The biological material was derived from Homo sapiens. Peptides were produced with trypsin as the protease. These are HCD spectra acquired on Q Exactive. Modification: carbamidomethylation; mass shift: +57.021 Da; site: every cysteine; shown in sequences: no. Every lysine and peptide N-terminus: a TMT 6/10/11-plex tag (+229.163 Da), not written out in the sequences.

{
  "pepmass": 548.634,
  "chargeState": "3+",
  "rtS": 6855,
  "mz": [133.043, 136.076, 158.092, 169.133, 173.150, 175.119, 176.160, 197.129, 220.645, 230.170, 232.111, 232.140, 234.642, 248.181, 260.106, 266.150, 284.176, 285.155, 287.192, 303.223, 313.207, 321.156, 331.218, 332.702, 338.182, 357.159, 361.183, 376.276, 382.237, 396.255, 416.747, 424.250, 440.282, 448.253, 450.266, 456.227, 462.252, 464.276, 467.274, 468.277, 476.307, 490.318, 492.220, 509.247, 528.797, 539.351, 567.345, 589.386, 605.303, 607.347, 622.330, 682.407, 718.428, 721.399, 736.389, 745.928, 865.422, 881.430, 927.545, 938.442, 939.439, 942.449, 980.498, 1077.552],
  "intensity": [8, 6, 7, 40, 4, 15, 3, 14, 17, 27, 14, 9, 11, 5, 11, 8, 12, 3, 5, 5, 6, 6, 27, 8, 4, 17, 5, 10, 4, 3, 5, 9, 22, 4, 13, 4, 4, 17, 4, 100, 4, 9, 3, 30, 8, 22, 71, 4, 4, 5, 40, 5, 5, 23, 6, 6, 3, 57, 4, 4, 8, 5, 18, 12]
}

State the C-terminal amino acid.
Arginine, written R.

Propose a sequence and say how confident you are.
THVPVCVLGNYR (confident, 99%)

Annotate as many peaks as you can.
  133.043 imm(C(cam))
  136.076 imm(Y)
  158.092 y_1-17
  169.133 internal-VP-28
  175.119 y_1
  197.129 internal-VP
  230.170 intact tag
  232.111 internal-VC-28
  234.642 b_2(2+)
  260.106 internal-VC
  284.176 b_3(2+)
  285.155 internal-LGN
  303.223 a_1
  321.156 y_2-17
  331.218 b_1
  332.702 b_4(2+)
  338.182 y_2
  357.159 internal-PVC
  382.237 b_5(2+)
  440.282 a_2
  450.266 b_2-18
  456.227 internal-VPVC
  462.252 b_6(2+)
  468.277 b_2
  492.220 y_4-17
  509.247 y_4
  539.351 a_3
  567.345 b_3
  605.303 y_5-17
  622.330 y_5
  721.399 y_6
  881.430 y_7
  980.498 y_8
  1077.552 y_9

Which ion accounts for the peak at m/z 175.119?
The signal at m/z 175.119 corresponds to y_1, namely the last residue (R), charge 1+.

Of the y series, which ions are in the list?
y1, y2, y4, y5, y6, y7, y8 and y9.